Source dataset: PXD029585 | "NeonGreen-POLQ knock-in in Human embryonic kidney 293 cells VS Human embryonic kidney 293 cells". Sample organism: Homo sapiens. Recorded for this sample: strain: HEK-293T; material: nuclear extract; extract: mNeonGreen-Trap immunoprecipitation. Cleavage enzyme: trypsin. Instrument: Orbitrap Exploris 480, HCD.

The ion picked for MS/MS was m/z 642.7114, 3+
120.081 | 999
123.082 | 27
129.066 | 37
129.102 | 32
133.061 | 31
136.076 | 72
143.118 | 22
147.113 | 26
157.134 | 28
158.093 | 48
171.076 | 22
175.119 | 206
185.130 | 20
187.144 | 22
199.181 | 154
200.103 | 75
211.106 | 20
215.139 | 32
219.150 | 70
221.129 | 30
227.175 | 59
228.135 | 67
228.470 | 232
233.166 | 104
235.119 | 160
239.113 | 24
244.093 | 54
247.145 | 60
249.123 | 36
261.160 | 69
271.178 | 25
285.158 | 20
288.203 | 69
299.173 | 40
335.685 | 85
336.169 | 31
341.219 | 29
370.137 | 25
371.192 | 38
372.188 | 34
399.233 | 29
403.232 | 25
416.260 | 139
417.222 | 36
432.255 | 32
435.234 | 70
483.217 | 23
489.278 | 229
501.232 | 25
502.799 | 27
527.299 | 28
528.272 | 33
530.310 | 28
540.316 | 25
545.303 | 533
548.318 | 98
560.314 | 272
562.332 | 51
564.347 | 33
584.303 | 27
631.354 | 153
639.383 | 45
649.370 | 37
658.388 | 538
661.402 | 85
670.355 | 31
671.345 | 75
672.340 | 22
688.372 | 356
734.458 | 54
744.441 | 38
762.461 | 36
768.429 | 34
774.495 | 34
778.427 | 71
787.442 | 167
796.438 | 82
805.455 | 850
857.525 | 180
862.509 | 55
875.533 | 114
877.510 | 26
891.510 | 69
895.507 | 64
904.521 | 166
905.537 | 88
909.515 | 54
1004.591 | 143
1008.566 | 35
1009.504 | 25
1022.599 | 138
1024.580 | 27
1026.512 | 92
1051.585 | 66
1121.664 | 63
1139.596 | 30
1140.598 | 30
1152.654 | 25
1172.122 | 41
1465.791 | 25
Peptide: LIPHTVLTFVFLEQLR
Reliability: secure
Mods: none; Elemental formula: C93H148N22O22; Precursor error: -0.8 ppm; Bonds covered: 12 of 15; From protein: Mitochondrial dicarboxylate carrier (SLC25A10, Q9UBX3); Protein positions: 263-278; Measured neutral mass: 1925.112 Da; Order not shown by the fragments: P3-T5
Fragment matches:
175.119: y1
288.203: y2
416.260: y3
545.303: y4
658.388: y5
805.455: y6
403.232: y6^2
904.521: y7
1051.585: y8
1152.654: y9
227.175: b2
562.332: b5
661.402: b6
774.495: b7
875.533: b8
1022.599: b9
1121.664: b10
158.093: y1-NH3
271.178: y2-NH3
399.233: y3-NH3
527.299: y4-H2O
528.272: y4-NH3
787.442: y6-H2O
857.525: b8-H2O
1004.591: b9-H2O
502.799: b9-H2O^2
199.181: a2
187.144: internal LT-CO
215.139: internal LT
219.150: internal FV-CO
221.129: internal TF-CO
233.166: internal FL-CO
235.119: internal PH
239.113: internal HT
247.145: internal FV
249.123: internal TF
261.160: internal FL
371.192: internal LEQ
435.234: internal PHTV
548.318: internal PHTVL
120.081: F immonium